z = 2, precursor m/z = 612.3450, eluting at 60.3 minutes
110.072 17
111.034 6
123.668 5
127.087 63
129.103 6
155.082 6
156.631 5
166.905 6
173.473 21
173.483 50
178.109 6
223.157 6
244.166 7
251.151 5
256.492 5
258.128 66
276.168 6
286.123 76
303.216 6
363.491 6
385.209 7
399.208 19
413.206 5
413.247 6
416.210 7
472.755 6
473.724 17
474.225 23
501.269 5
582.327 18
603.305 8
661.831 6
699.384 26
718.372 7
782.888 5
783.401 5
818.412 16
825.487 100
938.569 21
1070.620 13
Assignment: [Carbamidomethyl]-PMIPVKEQPK - 0.75
Peaks accounted for: 127.087 -> a(1) | 129.103 -> y(1)-H2O | 155.082 -> b(1) | 244.166 -> y(2) | 258.128 -> a(2) | 286.123 -> b(2) | 399.208 -> b(3) | 413.247 -> y(7)++ | 501.269 -> y(4) | 582.327 -> PVKEQ internal | 825.487 -> y(7) | 938.569 -> y(8)

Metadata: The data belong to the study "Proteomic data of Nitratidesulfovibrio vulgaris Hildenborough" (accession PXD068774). The sample was prepared from Nitratidesulfovibrio vulgaris str. Hildenborough. The sample: strain: Hildenborough DSM 644; material: whole cell pellet; treatment: no sulfamethoxazole; dose: 0 µM; medium: hydrogen, acetate, sulfate; time: day 31, late stationary phase; extract: tryptic digest of crude extract. Proteolysis was carried out with trypsin. Acquired on Orbitrap Fusion with HCD.